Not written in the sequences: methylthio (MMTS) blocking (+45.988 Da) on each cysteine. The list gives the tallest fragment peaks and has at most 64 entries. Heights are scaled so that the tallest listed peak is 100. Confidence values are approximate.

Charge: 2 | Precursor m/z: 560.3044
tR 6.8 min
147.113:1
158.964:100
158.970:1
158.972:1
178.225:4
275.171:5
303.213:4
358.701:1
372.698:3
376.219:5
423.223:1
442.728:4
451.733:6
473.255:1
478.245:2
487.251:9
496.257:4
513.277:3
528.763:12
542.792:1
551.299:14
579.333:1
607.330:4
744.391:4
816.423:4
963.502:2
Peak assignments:
- 147.113: y1+
- 275.171: y3+
- 376.219: y4+
- 513.277: y5+
- 963.502: y9+
- 607.330: b5+
- 744.391: b6+
- 372.698: b6++
- 423.223: b7++
- 451.733: b8++
- 487.251: b9++
- 442.728: b8-H2O++
- 478.245: b9-H2O++
- 579.333: a5+
- 551.299: parent-H2O++
Sequence: RHEAIHTGAK 99%
Formula: C47H78N18O14 | Explained intensity: 32% | Bond coverage: 6 of 9 | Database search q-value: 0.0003 | From protein: Myc-associated zinc finger protein (Maz, P56671) | Species: Mus musculus

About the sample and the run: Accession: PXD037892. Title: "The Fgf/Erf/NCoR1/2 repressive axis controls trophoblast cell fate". The material is from Mus musculus. The sample: strain: TSGFP trophoblast stem cell line; material: trophoblast stem cells; genotype: Tbl1x-3xFlag overexpression; treatment: PD0325901; dose: 3 µM; extract: anti-FLAG co-immunoprecipitation of nuclear extract, on-bead digest; method: Orbitrap Fusion Lumos. Peptides were generated by digestion with trypsin. Peptide fragmentation: HCD.